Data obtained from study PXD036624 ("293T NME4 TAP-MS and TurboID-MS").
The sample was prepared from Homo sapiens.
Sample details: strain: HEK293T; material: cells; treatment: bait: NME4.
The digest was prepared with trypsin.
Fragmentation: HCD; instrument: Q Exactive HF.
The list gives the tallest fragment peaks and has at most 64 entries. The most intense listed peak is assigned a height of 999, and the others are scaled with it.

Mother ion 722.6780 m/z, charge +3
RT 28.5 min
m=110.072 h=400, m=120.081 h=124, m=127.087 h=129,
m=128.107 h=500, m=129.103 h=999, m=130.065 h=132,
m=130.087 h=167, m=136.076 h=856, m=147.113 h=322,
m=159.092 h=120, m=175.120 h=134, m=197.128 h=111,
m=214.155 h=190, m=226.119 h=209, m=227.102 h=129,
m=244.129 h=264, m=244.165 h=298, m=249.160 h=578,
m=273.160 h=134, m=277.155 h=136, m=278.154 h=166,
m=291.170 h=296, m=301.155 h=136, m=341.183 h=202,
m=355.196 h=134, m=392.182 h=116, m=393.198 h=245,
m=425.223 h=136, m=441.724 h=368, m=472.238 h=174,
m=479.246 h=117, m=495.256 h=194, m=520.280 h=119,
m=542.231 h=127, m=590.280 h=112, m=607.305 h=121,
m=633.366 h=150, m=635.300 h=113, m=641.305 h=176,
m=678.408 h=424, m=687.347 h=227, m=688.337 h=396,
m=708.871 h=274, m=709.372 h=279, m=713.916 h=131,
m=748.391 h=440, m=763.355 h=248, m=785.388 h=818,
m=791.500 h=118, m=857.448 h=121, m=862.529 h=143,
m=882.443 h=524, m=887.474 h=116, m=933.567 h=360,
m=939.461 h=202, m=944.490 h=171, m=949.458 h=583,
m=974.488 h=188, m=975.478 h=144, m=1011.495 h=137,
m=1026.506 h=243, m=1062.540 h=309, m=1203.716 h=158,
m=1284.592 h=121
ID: [Acetyl]-LYQGHLQEESGPPPESMPK [very weak]
Precursor neutral mass: 2165.012 Da
Assignments: 147.113 [y1] | 244.165 [y2] | 688.337 [y6] | 785.388 [y7] | 393.198 [y7++] | 939.461 [y9] | 1026.506 [y10] | 763.355 [y14++] | 641.305 [b5] | 882.443 [b7] | 441.724 [b7++] | 1011.495 [b8] | 1284.592 [b11] | 129.103 [y1-H2O] | 130.087 [y1-NH3] | 301.155 [b2-H2O] | 128.107 [a1] | 291.170 [a2] | 227.102 [internal PE] | 542.231 [internal PPESM] | 110.072 [imm(H)] | 136.076 [imm(Y)]